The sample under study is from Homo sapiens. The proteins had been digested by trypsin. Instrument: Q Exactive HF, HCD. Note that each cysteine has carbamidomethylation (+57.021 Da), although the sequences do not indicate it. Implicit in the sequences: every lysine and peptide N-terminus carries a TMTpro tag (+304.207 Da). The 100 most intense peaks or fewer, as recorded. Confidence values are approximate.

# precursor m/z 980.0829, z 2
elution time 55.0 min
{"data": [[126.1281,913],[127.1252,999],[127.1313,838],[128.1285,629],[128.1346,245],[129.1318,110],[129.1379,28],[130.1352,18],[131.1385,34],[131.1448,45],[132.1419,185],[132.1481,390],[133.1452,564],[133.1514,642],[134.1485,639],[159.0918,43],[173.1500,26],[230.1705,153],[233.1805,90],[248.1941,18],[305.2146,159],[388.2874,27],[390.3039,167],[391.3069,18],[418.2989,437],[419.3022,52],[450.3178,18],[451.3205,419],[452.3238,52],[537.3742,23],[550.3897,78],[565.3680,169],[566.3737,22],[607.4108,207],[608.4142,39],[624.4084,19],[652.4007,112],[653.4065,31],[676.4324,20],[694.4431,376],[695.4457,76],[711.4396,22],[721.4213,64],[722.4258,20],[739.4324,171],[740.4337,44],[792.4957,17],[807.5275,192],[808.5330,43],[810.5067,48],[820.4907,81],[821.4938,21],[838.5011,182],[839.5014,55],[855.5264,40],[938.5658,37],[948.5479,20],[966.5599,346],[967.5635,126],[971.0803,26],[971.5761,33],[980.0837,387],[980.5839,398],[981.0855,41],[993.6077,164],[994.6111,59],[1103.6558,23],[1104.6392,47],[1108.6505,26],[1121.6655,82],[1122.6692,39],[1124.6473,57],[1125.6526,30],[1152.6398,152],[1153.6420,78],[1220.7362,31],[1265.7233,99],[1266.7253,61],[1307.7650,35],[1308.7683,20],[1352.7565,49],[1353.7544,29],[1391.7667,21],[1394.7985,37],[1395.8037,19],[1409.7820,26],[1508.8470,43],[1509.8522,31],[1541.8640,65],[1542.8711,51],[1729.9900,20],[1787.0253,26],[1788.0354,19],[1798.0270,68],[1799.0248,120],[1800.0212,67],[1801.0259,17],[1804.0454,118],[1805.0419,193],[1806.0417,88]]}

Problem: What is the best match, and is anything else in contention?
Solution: {"IFSSVQWLSGVK": 0.99}

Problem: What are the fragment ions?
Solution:
* 126.1281 = reporter
* 127.1252 = reporter
* 127.1313 = reporter
* 128.1285 = reporter
* 128.1346 = reporter
* 129.1318 = reporter
* 129.1379 = reporter
* 130.1352 = reporter
* 131.1385 = reporter
* 131.1448 = reporter
* 132.1419 = reporter
* 132.1481 = reporter
* 133.1452 = reporter
* 133.1514 = reporter
* 134.1485 = reporter
* 159.0918 = imm W
* 305.2146 = cleaved tag
* 390.3039 = a1
* 391.3069 = a1 isotope
* 418.2989 = b1
* 419.3022 = b1 isotope
* 451.3205 = y1
* 452.3238 = y1 isotope
* 537.3742 = a2
* 550.3897 = y2
* 565.3680 = b2
* 566.3737 = b2 isotope
* 607.4108 = y3
* 608.4142 = y3 isotope
* 624.4084 = a3
* 652.4007 = b3
* 653.4065 = b3 isotope
* 676.4324 = y4-H2O
* 694.4431 = y4
* 695.4457 = y4 isotope
* 711.4396 = a4
* 721.4213 = b4-H2O
* 722.4258 = b4-H2O isotope
* 739.4324 = b4
* 740.4337 = b4 isotope
* 807.5275 = y5
* 808.5330 = y5 isotope
* 810.5067 = a5
* 820.4907 = b5-H2O
* 821.4938 = b5-H2O isotope
* 838.5011 = b5
* 839.5014 = b5 isotope
* 938.5658 = a6
* 948.5479 = b6-H2O
* 966.5599 = b6
* 967.5635 = b6 isotope
* 971.0803 = parent-H2O++
* 971.5761 = parent-H2O++ isotope
* 980.0837 = parent++
* 980.5839 = parent++ isotope
* 981.0855 = parent++ 2nd isotope
* 993.6077 = y6
* 994.6111 = y6 isotope
* 1103.6558 = y7-H2O
* 1104.6392 = y7-NH3
* 1121.6655 = y7
* 1122.6692 = y7 isotope
* 1124.6473 = a7
* 1125.6526 = a7 isotope
* 1152.6398 = b7
* 1153.6420 = b7 isotope
* 1220.7362 = y8
* 1265.7233 = b8
* 1266.7253 = b8 isotope
* 1307.7650 = y9
* 1308.7683 = y9 isotope
* 1352.7565 = b9
* 1353.7544 = b9 isotope
* 1391.7667 = b10-H2O
* 1394.7985 = y10
* 1395.8037 = y10 isotope
* 1409.7820 = b10
* 1508.8470 = b11
* 1509.8522 = b11 isotope
* 1541.8640 = y11
* 1542.8711 = y11 isotope

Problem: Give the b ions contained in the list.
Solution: b1, b2, b3, b4, b5, b6, b7, b8, b9, b10 and b11.

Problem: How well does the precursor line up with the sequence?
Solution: The calculated m/z is 980.0816, so the error is +1.3 ppm.

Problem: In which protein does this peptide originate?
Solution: (E3-independent) E2 ubiquitin-conjugating enzyme (UBE2O, Q9C0C9), residues 272 to 283.

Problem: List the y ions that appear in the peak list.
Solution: y1, y2, y3, y4, y5, y6, y7, y8, y9, y10 and y11.